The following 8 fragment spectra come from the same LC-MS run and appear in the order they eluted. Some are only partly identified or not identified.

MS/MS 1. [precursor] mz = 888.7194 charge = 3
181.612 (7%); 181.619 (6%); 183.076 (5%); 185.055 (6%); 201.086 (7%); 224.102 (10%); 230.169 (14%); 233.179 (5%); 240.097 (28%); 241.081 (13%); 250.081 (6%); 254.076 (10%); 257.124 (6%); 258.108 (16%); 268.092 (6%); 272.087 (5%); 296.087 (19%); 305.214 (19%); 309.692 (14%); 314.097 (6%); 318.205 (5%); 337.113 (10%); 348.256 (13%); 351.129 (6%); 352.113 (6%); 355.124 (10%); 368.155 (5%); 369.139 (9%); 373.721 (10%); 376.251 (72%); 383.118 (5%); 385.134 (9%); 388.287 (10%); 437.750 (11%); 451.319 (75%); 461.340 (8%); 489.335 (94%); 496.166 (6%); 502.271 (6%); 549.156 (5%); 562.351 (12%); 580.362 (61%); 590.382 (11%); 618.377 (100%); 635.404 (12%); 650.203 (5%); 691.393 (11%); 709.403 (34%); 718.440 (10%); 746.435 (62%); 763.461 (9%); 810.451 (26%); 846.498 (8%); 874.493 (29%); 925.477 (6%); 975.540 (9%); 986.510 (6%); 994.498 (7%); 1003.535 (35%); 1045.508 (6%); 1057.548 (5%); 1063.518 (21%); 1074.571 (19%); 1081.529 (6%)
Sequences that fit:
1. [TMTpro]-ALEQQEAES[Phospho]DSS[Phospho]DTEEK[TMTpro] (moderate)
2. [TMTpro]-ALEQQEAES[Phospho]DS[Phospho]SDTEEK[TMTpro] (very weak)
3. [TMTpro]-ALEQQEAESDS[Phospho]S[Phospho]DTEEK[TMTpro] (very weak)
Interpreted peaks (best match):
| m/z | ion |
|---|---|
| 183.08 | internal EA-H2O |
| 201.09 | internal EA |
| 240.10 | internal EQ-H2O |
| 257.12 | internal QQ |
| 258.11 | internal EQ |
| 305.21 | tag ion |
| 348.26 | a1 |
| 376.25 | b1 |
| 451.32 | y1 |
| 461.34 | a2 |
| 489.34 | b2 |
| 562.35 | y2-H2O |
| 580.36 | y2 |
| 590.38 | a3 |
| 618.38 | b3 |
| 691.39 | y3-H2O |
| 709.40 | y3 |
| 718.44 | a4 |
| 746.44 | b4 |
| 810.45 | y4 |
| 846.50 | a5 |
| 874.49 | b5 |
| 925.48 | y5 |
| 975.54 | a6 |
| 986.51 | b6-NH3 |
| 994.50 | y6-H3PO4 |
| 1003.54 | b6 |
| 1057.55 | b7-NH3 |
| 1074.57 | b7 |
| 1081.53 | y7-H3PO4 |

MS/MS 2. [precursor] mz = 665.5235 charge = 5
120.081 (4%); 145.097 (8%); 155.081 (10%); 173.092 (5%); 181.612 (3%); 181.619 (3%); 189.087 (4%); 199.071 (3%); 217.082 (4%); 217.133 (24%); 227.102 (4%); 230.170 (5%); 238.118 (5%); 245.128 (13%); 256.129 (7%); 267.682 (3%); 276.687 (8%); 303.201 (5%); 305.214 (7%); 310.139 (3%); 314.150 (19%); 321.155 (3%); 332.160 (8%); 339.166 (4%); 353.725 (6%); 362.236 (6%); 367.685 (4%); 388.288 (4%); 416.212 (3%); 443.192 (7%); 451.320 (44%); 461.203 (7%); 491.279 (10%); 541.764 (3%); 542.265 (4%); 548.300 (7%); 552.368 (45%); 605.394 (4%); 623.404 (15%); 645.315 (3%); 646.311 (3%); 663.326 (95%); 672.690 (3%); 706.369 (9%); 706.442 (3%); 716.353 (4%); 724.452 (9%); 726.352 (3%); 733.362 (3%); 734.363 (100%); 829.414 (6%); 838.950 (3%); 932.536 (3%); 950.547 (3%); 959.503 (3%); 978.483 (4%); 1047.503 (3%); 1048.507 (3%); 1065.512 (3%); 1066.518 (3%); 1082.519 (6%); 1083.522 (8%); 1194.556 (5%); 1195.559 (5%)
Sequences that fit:
1. [TMTpro]-GEGDAPFSEPGTTSTQRPSS[Phospho]PETATK[TMTpro] (weak)
2. [TMTpro]-GEGDAPFSEPGTTS[Phospho]TQRPSSPETATK[TMTpro] (very weak)
3. [TMTpro]-GEGDAPFSEPGTTSTQRPS[Phospho]SPETATK[TMTpro] (very weak)
4. [TMTpro]-GEGDAPFSEPGT[Phospho]TSTQRPSSPETATK[TMTpro] (very weak)
Interpreted peaks (best match):
| m/z | ion |
|---|---|
| 120.08 | imm F |
| 145.10 | internal TA-CO |
| 155.08 | internal PG |
| 173.09 | internal TA |
| 189.09 | internal TS |
| 199.07 | internal SE-H2O |
| 217.08 | internal SE |
| 217.13 | internal PF-CO |
| 227.10 | internal EP |
| 238.12 | internal PGT-H2O |
| 245.13 | internal PF |
| 256.13 | internal PGT |
| 267.68 | y2-H2O++ |
| 276.69 | y2++ |
| 303.20 | y3-H2O++ |
| 305.21 | tag ion |
| 314.15 | internal PFS-H2O |
| 332.16 | internal PFS |
| 353.73 | y4-H2O++ |
| 362.24 | b1 |
| 451.32 | y1 |
| 461.20 | internal PFSE |
| 491.28 | b2 |
| 548.30 | b3 |
| 552.37 | y2 |
| 605.39 | y3-H2O |
| 623.40 | y3 |
| 645.32 | b4-H2O |
| 663.33 | b4 |
| 706.37 | a5 |
| 706.44 | y4-H2O |
| 716.35 | b5-H2O |
| 724.45 | y4 |
| 734.36 | b5 |
| 932.54 | y6-H2O |
| 950.55 | y6 |
| 978.48 | b7 |
| 1047.50 | b8-H2O |
| 1048.51 | b8-H2O iso1 |
| 1065.51 | b8 |
| 1066.52 | b8 iso1 |
| 1194.56 | b9 |
| 1195.56 | b9 iso1 |

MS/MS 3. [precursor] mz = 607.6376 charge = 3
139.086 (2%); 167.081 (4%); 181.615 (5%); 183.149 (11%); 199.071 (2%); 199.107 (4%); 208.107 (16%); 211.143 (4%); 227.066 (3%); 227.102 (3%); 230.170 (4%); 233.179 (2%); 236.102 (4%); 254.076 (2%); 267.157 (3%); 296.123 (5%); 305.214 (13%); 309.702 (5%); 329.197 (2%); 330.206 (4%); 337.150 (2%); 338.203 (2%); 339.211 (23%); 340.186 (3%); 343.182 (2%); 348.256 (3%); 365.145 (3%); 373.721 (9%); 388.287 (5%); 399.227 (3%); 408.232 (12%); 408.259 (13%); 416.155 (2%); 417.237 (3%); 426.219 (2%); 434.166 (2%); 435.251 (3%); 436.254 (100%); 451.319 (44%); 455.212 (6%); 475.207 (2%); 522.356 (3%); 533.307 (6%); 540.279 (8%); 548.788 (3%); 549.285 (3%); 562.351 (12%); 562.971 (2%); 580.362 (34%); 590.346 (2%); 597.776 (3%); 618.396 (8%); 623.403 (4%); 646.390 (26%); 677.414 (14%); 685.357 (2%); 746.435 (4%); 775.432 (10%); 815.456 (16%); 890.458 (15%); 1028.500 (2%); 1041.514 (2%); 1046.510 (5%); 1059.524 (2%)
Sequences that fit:
1. [TMTpro]-MPIEDSS[Phospho]PEK[TMTpro] (very strong)
Interpreted peaks:
| m/z | ion |
|---|---|
| 183.15 | internal PI-CO |
| 199.11 | internal PE-CO |
| 211.14 | internal PI |
| 227.10 | internal PE |
| 305.21 | tag ion |
| 330.21 | y3-H2O++ |
| 339.21 | y3++ |
| 340.19 | internal PIE |
| 373.72 | y4-H3PO4++ |
| 408.26 | a1 |
| 417.24 | y5-H3PO4++ |
| 436.25 | b1 |
| 451.32 | y1 |
| 455.21 | internal PIED |
| 533.31 | b2 |
| 562.35 | y2-H2O |
| 580.36 | y2 |
| 618.40 | a3 |
| 646.39 | b3 |
| 677.41 | y3 |
| 746.44 | y4-H3PO4 |
| 775.43 | b4 |
| 890.46 | b5 |
| 1046.51 | b7-H3PO4 |

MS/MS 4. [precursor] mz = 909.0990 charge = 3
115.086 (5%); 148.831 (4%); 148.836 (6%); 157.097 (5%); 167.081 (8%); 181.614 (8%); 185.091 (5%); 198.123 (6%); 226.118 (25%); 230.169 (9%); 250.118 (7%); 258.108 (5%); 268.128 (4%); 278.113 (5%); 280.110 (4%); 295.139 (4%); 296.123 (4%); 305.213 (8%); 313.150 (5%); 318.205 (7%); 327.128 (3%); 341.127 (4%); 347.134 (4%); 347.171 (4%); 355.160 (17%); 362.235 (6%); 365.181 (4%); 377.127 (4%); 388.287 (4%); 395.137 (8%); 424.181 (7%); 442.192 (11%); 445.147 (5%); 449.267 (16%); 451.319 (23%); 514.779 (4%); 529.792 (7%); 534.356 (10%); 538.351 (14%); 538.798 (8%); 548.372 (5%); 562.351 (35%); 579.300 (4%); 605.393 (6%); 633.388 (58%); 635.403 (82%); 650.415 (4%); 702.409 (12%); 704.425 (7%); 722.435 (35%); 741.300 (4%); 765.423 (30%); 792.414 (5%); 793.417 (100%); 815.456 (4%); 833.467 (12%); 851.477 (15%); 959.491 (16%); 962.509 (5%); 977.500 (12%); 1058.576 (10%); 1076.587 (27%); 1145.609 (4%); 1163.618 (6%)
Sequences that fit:
1. [TMTpro]-GSLAC[Carbamidomethyl]PSPT[Phospho]C[Carbamidomethyl]FSPQESPSK[TMTpro] (moderate)
2. [TMTpro]-GSLAC[Carbamidomethyl]PS[Phospho]PTC[Carbamidomethyl]FSPQESPSK[TMTpro] (very weak)
3. [TMTpro]-GSLAC[Carbamidomethyl]PSPTC[Carbamidomethyl]FS[Phospho]PQESPSK[TMTpro] (very weak)
Interpreted peaks (best match):
| m/z | ion |
|---|---|
| 157.10 | internal PS-CO |
| 167.08 | internal PS-H2O |
| 185.09 | internal PS |
| 198.12 | internal PQ-CO |
| 226.12 | internal PQ |
| 258.11 | internal QE |
| 295.14 | internal SPQ-H2O |
| 305.21 | tag ion |
| 313.15 | internal SPQ |
| 318.21 | y3++ |
| 355.16 | internal PQE |
| 362.24 | b1 |
| 377.13 | internal C[Carbamidomethyl]FS-H2O |
| 395.14 | internal C[Carbamidomethyl]FS |
| 442.19 | internal SPQE |
| 449.27 | b2 |
| 451.32 | y1 |
| 529.79 | y7-H2O++ |
| 534.36 | a3 |
| 538.35 | y2 |
| 538.80 | y7++ |
| 562.35 | b3 |
| 605.39 | a4 |
| 633.39 | b4 |
| 635.40 | y3 |
| 704.43 | y4-H2O |
| 722.44 | y4 |
| 765.42 | a5 |
| 793.42 | b5 |
| 833.47 | y5-H2O |
| 851.48 | y5 |
| 959.49 | b7-H2O |
| 962.51 | y6-NH3 |
| 977.50 | b7 |
| 1058.58 | y7-H2O |
| 1076.59 | y7 |
| 1145.61 | y8-H2O |
| 1163.62 | y8 |

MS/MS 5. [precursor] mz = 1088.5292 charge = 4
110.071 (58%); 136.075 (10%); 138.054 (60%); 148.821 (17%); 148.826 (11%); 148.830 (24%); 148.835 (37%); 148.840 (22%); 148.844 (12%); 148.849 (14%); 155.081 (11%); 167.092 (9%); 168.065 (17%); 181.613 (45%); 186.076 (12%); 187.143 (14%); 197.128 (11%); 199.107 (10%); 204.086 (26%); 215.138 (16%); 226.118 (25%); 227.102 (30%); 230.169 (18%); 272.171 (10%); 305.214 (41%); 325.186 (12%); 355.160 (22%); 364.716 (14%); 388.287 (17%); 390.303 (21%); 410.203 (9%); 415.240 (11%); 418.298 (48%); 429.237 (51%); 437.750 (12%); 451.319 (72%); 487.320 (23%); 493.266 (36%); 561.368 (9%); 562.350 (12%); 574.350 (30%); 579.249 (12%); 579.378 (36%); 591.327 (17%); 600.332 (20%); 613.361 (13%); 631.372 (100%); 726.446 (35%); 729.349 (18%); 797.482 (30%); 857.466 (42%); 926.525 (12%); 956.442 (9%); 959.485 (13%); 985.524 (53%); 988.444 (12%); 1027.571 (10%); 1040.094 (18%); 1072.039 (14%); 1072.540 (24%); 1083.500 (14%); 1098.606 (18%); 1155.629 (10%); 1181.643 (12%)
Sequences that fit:
1. [TMTpro]-LS[Phospho]SGPEQITLEASSTEGHPGAPSPQHTDQTEAFQK[TMTpro] (moderate)
2. [TMTpro]-LSS[Phospho]GPEQITLEASSTEGHPGAPSPQHTDQTEAFQK[TMTpro] (very weak)
Interpreted peaks (best match):
| m/z | ion |
|---|---|
| 110.07 | imm H |
| 155.08 | internal GP |
| 187.14 | internal IT-CO |
| 197.13 | internal IT-H2O |
| 199.11 | internal PE-CO |
| 215.14 | internal IT |
| 226.12 | internal PQ |
| 227.10 | internal PE |
| 305.21 | tag ion |
| 355.16 | internal PEQ |
| 390.30 | a1 |
| 410.20 | internal PSPQ |
| 418.30 | b1 |
| 451.32 | y1 |
| 487.32 | b2-H3PO4 |
| 561.37 | y2-H2O |
| 562.35 | y2-NH3 |
| 574.35 | b3-H3PO4 |
| 579.25 | internal PQHTD |
| 579.38 | y2 |
| 631.37 | b4-H3PO4 |
| 726.45 | y3 |
| 729.35 | b4 |
| 797.48 | y4 |
| 857.47 | b6-H3PO4 |
| 926.53 | y5 |
| 959.49 | y14++ |
| 985.52 | b7-H3PO4 |
| 1027.57 | y6 |
| 1072.04 | y17++ |
| 1072.54 | y17++ iso1 |
| 1083.50 | b7 |
| 1098.61 | b8-H3PO4 |
| 1155.63 | y7 |

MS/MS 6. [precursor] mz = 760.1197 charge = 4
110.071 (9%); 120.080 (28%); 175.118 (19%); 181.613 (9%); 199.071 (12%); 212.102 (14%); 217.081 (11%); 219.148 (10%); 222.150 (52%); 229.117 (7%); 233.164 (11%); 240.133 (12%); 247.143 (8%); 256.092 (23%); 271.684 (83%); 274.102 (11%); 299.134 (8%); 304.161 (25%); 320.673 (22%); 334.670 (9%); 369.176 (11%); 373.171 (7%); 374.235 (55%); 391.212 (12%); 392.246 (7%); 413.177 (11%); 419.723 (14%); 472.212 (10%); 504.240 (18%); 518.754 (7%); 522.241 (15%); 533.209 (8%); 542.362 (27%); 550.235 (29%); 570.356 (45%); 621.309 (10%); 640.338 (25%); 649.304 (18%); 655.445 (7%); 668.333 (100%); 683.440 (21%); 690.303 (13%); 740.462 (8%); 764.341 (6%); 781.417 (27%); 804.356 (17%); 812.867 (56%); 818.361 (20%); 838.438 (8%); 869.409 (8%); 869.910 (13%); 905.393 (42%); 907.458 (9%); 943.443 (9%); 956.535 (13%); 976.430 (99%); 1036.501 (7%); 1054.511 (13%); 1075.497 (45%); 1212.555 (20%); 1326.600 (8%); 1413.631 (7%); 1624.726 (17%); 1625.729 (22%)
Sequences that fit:
1. [TMTpro]-S[Phospho]PVIGSEVFLPNSNHVASGAGEAEER (very strong)
Interpreted peaks:
| m/z | ion |
|---|---|
| 110.07 | imm H |
| 120.08 | imm F |
| 175.12 | y1 |
| 199.07 | internal SE-H2O |
| 212.10 | internal PN |
| 217.08 | internal SE |
| 219.15 | internal VF-CO |
| 229.12 | internal EV |
| 247.14 | internal VF |
| 256.09 | internal GSE-H2O |
| 274.10 | internal GSE |
| 299.13 | internal PNS |
| 304.16 | y2 |
| 373.17 | internal GSEV |
| 413.18 | internal PNSN |
| 472.21 | b1 |
| 504.24 | y4 |
| 550.24 | internal PNSNH |
| 570.36 | b3-H3PO4 |
| 640.34 | a3 |
| 649.30 | internal PNSNHV |
| 668.33 | b3 |
| 683.44 | b4-H3PO4 |
| 690.30 | y6 |
| 740.46 | b5-H3PO4 |
| 764.34 | y15++ |
| 781.42 | b4 |
| 804.36 | y16-NH3++ |
| 812.87 | y16++ |
| 818.36 | y8 |
| 838.44 | b5 |
| 869.41 | y17++ |
| 869.91 | y17++ iso1 |
| 905.39 | y9 |
| 907.46 | b6-H2O |
| 956.54 | b7-H3PO4 |
| 976.43 | y10 |
| 1036.50 | b7-H2O |
| 1054.51 | b7 |
| 1075.50 | y11 |
| 1212.56 | y12 |
| 1326.60 | y13 |
| 1413.63 | y14 |
| 1624.73 | y16 |
| 1625.73 | y16 iso1 |

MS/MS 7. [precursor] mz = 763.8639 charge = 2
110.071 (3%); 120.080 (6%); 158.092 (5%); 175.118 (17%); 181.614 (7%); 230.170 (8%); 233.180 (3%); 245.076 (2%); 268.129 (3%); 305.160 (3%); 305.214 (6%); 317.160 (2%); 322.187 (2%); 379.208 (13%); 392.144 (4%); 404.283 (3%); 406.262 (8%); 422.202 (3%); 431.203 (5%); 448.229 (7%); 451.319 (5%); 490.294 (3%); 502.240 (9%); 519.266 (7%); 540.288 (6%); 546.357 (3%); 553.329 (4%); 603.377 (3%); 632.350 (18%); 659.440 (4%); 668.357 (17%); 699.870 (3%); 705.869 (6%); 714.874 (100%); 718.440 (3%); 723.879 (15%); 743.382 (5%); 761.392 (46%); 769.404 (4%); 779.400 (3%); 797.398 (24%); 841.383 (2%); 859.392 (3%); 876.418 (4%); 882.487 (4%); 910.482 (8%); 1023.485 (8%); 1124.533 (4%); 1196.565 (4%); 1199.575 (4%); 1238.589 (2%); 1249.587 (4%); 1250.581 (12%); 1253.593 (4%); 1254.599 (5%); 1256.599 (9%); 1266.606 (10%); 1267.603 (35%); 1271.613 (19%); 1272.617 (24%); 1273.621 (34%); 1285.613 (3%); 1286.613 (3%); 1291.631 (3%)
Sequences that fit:
1. [TMTpro]-TFDEIAS[Phospho]GFR (very strong)
Interpreted peaks:
| m/z | ion |
|---|---|
| 120.08 | imm F |
| 158.09 | y1-NH3 |
| 175.12 | y1 |
| 245.08 | internal DE |
| 305.16 | y2-NH3 |
| 305.21 | tag ion |
| 322.19 | y2 |
| 379.21 | y3 |
| 392.14 | internal FDE |
| 406.26 | b1 |
| 448.23 | y4-H3PO4 |
| 519.27 | y5-H3PO4 |
| 553.33 | b2 |
| 632.35 | y6-H3PO4 |
| 668.36 | b3 |
| 714.87 | precursor-H3PO4++ |
| 761.39 | y7-H3PO4 |
| 769.40 | a4 |
| 797.40 | b4 |
| 876.42 | y8-H3PO4 |
| 882.49 | a5 |
| 910.48 | b5 |
| 1023.49 | y9-H3PO4 |

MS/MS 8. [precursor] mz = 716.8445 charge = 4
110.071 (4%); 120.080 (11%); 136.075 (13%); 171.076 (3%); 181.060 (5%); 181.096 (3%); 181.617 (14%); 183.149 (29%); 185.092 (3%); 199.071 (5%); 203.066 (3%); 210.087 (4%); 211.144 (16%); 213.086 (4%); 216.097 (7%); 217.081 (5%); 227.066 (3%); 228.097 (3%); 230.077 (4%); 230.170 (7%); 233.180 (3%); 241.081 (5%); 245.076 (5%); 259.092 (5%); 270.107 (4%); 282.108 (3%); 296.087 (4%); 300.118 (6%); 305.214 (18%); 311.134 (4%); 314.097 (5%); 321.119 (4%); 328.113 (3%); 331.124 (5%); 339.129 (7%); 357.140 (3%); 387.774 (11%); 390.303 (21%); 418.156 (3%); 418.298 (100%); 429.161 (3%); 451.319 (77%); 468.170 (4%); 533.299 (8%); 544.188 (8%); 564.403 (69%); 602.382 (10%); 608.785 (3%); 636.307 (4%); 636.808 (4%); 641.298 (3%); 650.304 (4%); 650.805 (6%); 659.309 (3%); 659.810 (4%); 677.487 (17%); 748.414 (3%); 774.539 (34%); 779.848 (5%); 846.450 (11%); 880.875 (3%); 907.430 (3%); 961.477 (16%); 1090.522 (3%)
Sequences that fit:
1. [TMTpro]-LPSDEDES[Phospho]GTEESDNTPLLK[TMTpro] (moderate)
2. [TMTpro]-LPSDEDESGT[Phospho]EESDNTPLLK[TMTpro] (very weak)
3. [TMTpro]-LPSDEDESGTEESDNT[Phospho]PLLK[TMTpro] (very weak)
Interpreted peaks (best match):
| m/z | ion |
|---|---|
| 183.15 | internal PL-CO |
| 185.09 | internal PS |
| 199.07 | internal ES-H2O |
| 203.07 | internal SD |
| 211.14 | internal PL |
| 216.10 | internal NT |
| 217.08 | internal ES |
| 227.07 | internal DE-H2O |
| 230.08 | internal DN |
| 241.08 | internal EE-H2O |
| 245.08 | internal DE |
| 259.09 | internal EE |
| 282.11 | internal PSD-H2O |
| 300.12 | internal PSD |
| 305.21 | tag ion |
| 331.12 | internal DNT |
| 387.77 | y4++ |
| 390.30 | a1 |
| 418.16 | internal SDNT |
| 418.30 | b1 |
| 429.16 | internal PSDE |
| 451.32 | y1 |
| 544.19 | internal PSDED |
| 564.40 | y2 |
| 602.38 | b3 |
| 677.49 | y3 |
| 774.54 | y4 |
| 846.45 | b5 |
| 961.48 | b6 |
| 1090.52 | b7 |

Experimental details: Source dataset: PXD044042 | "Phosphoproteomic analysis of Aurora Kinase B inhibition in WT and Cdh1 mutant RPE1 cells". Source organism: Homo sapiens. Sample conditions: strain: RPE1; material: cells; tmt mix: wild type and Cdh1 mutant, barasertib and untreated. For digestion, trypsin was used. Instrument = Orbitrap Eclipse; fragmentation = HCD.